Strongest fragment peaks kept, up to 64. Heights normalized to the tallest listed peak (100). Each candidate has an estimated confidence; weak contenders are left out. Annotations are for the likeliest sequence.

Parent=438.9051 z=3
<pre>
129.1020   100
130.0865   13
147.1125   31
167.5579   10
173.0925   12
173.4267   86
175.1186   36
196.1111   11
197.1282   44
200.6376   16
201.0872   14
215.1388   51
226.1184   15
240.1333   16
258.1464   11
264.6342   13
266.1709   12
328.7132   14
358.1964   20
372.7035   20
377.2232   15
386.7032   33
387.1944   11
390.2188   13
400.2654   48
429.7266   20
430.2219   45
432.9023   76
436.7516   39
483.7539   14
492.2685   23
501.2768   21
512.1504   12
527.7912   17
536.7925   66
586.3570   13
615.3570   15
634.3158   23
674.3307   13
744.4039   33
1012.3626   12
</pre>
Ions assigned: 432.9023 p-H2O(3+), 536.7925 y9(2+), 215.1388 a2, 400.2654 y3, 436.7516 y7(2+), 175.1186 y1, 744.4039 y6, 492.2685 y8-H2O(2+), 501.2768 y8(2+), 372.7035 y6(2+), 358.1964 y9(3+), 527.7912 y9-H2O(2+), 200.6376 y3(2+), 240.1333 int EK-H2O, 615.3570 y5, 201.0872 int AE, 173.0925 int AE-CO, 258.1464 int EK
Candidate peptides:
- ELAEKETNPKR - 0.99
Modified residues: none; Theoretical neutral mass: 1313.6939 Da; Explained intensity: 48%; Backbone bonds with an ion: 7 of 10; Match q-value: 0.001; Taxon: Enterocloster hominis; Residues the ladder does not order: E1-L2, T7-N8, P9-K10

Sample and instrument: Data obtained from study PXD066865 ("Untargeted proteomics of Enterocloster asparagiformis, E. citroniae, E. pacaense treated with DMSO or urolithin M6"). Proteins were subjected to digestion with trypsin. Spectra were acquired on Orbitrap Fusion.